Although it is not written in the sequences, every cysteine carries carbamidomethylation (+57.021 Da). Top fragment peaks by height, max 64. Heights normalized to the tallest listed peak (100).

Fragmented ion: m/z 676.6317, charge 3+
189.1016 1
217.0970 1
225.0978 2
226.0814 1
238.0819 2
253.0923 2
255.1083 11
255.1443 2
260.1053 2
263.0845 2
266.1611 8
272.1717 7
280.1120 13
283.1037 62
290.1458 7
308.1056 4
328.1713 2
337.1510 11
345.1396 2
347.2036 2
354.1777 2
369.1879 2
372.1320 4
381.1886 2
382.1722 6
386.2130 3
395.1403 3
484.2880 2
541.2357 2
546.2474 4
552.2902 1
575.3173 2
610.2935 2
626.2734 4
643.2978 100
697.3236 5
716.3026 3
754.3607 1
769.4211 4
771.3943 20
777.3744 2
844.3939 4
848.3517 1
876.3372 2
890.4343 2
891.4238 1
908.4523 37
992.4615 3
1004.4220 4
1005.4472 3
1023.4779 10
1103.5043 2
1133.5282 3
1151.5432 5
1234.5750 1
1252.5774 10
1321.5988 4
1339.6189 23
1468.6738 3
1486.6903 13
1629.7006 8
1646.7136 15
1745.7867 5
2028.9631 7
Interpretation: NGQ(-17.03)VCFSTQDHKPCNPR
ID confidence: low
Could also be: N(-17.03)GQVCFSTQDHKPCNPR (very low)
Measured neutral mass: 2026.873 Da
Peak annotations, taking the likeliest candidate: y5 at 643.2978 | b3 at 283.1037 | y7 at 908.4523 | y11 at 1339.6189 | y6 at 771.3943 | y13 at 1646.7136 | y12 at 1486.6903 | internal-CF-CO at 280.1120 | a3 at 255.1083 | y8 at 1023.4779 | y10 at 1252.5774 | y13-NH3 at 1629.7006 | internal-HK at 266.1611 | y2 at 272.1717 | b4 at 382.1722 | y14 at 1745.7867 | y9 at 1151.5432 | internal-CF at 308.1056 | y11-H2O at 1321.5988 | y4 at 546.2474 | y5-NH3 at 626.2734 | internal-PCN at 372.1320 | internal-CFS at 395.1403 | y9-H2O at 1133.5282 | y12-H2O at 1468.6738 | y3 at 386.2130 | y3-NH3 at 369.1879 | a4 at 354.1777 | internal-DH at 253.0923 | y2-NH3 at 255.1443 | internal-VC at 260.1053 | internal-DHK at 381.1886 | internal-DH-CO at 225.0978 | internal-TQD at 345.1396 | y10-H2O at 1234.5750 | y7-NH3 at 891.4238 | y6-NH3 at 754.3607

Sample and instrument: The analysed material came from Homo sapiens. Conditions of this sample: strain: SupT1; material: Flag immunoprecipitate from cell lysate. The proteins underwent trypsin digestion. Instrument | Q Exactive. Fragment m/z values are singly charged equivalents where a charge could be assigned, and as recorded otherwise.